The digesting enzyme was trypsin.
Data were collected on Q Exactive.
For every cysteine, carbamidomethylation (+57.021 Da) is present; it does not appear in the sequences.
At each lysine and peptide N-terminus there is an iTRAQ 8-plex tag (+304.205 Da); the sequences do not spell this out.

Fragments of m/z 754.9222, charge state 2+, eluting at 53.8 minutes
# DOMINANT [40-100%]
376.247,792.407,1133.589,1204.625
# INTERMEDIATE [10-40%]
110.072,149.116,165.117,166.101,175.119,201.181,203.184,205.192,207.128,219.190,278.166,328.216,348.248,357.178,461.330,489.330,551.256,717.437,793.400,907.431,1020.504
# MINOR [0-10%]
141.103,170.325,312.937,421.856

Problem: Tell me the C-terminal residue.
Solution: R, that is, arginine.

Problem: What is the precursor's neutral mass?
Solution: Computed: 1507.830 Da. Method: (m/z − 1.00728) × 2.

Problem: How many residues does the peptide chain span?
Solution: Number of residues: 11.

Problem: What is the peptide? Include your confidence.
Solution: ALLDQLM[Oxidation]GTAR
Probability: 99%

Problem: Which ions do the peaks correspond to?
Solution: 376.247 = b1, 792.407 = y7, 1133.589 = y10, 489.330 = b2, 175.119 = y1, 1020.504 = y9, 907.431 = y8, 717.437 = b4, 551.256 = y5, 348.248 = a1, 461.330 = a2